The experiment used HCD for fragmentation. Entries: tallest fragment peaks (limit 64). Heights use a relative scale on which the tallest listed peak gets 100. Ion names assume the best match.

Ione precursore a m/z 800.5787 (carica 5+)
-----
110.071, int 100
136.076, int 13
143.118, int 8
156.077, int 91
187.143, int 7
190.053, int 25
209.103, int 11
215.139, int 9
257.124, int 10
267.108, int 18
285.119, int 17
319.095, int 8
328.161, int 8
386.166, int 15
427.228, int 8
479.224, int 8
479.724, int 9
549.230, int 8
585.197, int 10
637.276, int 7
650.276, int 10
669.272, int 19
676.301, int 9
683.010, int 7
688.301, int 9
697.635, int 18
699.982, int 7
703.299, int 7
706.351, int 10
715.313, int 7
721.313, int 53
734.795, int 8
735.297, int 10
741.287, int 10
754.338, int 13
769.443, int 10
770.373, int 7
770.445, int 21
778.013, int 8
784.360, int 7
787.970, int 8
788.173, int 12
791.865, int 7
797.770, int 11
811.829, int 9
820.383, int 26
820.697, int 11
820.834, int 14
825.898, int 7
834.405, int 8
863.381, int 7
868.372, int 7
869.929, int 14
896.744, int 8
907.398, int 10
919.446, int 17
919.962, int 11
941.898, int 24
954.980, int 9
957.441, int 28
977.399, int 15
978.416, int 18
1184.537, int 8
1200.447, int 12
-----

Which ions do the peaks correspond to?
156.077	y1 +H
285.119	y2 +E
386.166	y3 +T
549.230	y4 +Y
650.276	y5 +T
721.313	y6 +A
820.383	y7 +V
957.441	y8 +H
479.224	y8++
706.351	y12++
770.373	y13++ +Q
834.405	y14++ +Q
869.929	y15++ +A
954.980	y17++ +AV
190.053	b1 +(+42.01)-M(+15.99)
319.095	b2 +E
585.197	b4 +EH
741.287	b6 +GV
669.272	b11++
734.795	b12++ +M
820.834	b14++ +AT
941.898	b16++ +IE
697.635	b18+++ +AH
754.338	b20+++ +AV
778.013	b21+++ +A
820.697	b22+++ +Q
863.381	b23+++ +Q
267.108	y2-H2O
703.299	y6-H2O
825.898	y14-NH3++
811.829	b14-H2O++
868.372	b15-H2O++
187.143	TI-CO internal
209.103	AH internal
215.139	TI internal
257.124	QQ internal
328.161	AQQ internal
427.228	VAQQ internal
110.071	Imm-H
136.076	Imm-Y
479.724	y8++ M+1
735.297	b12++ M+1

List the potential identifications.
(+42.01)-M(+15.99)EEHGVTQTEHMATIEAHAVAQQVQQVHVATYTEH (confidence 0.99)

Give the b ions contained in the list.
b1, b2, b4, b6, b11, b12, b14, b16, b18, b20, b21, b22 and b23.

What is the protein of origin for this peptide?
Nuclear respiratory factor 1 (NRF1, Q16656), residues 1 to 35.